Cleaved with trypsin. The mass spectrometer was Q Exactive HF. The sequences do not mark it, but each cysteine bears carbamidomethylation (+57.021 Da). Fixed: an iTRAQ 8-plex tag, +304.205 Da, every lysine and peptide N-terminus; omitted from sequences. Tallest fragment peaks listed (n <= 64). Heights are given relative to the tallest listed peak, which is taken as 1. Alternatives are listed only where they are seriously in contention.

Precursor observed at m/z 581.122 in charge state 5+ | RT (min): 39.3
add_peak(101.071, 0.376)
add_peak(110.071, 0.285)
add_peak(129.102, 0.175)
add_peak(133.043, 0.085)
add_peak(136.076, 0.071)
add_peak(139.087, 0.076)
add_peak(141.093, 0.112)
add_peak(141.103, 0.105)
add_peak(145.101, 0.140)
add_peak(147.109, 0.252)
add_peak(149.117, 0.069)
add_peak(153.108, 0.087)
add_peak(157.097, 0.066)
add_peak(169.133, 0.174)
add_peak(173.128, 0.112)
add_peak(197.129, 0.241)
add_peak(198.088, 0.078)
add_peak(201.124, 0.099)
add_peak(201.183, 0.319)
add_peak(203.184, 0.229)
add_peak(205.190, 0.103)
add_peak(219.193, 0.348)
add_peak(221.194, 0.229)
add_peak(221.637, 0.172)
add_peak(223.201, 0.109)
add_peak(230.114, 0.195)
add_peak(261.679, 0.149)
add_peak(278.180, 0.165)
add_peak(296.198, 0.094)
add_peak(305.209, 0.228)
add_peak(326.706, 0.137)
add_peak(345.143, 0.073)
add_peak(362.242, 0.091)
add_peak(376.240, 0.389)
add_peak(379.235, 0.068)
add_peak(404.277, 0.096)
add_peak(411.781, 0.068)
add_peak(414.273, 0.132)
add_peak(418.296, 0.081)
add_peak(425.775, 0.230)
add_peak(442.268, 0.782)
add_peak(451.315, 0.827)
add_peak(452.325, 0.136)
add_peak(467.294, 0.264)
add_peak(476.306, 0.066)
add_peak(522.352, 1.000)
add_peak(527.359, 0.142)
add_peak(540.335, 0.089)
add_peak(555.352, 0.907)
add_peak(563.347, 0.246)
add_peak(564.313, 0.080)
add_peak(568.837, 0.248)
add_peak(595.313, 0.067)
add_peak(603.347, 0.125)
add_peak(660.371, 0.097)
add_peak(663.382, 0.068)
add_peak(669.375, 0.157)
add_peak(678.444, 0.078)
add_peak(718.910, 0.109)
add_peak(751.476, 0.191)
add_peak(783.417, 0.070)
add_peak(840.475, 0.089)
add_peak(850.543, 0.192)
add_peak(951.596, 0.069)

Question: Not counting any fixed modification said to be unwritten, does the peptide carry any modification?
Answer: No, none to report.

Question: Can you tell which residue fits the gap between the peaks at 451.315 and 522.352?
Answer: Here the gap is 71.037, a match for alanine (A) with its residue mass of 71.037.

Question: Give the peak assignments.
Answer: 451.32 = y1 +K, 522.35 = y2 +A, 261.68 = y2++, 678.44 = y4 +GV, 442.27 = b1 +H, 221.64 = b1++, 555.35 = b2 +I, 278.18 = b2++, 326.71 = b3++ +P, 751.48 = b4 +V, 376.24 = b4++, 850.54 = b5 +V, 425.78 = b5++, 951.60 = b6 +T, 540.34 = b7++ +Q, 568.84 = b8++ +G, 669.38 = b10++ +SN, 718.91 = b11++ +V, 467.29 = b6-H2O++, 603.35 = b9-H2O++, 660.37 = b10-H2O++, 414.27 = a1, 527.36 = a2, 129.10 = internal-GV-CO, 157.10 = internal-GV, 169.13 = internal-PV-CO, 173.13 = internal-VT-CO, 197.13 = internal-PV, 201.12 = internal-VT, 230.11 = internal-TQ, 296.20 = internal-PVV, 101.07 = immonium Q, 110.07 = immonium H, 305.21 = cleaved tag

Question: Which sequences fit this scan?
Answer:
1) HIPVVTQGSNVQSLTQDDGVAK - secure

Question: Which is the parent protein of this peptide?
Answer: Complement C3 (C3, Q2UVX4, Bos taurus), residues 385 to 406; the same sequence is also encoded elsewhere (other genes: 11).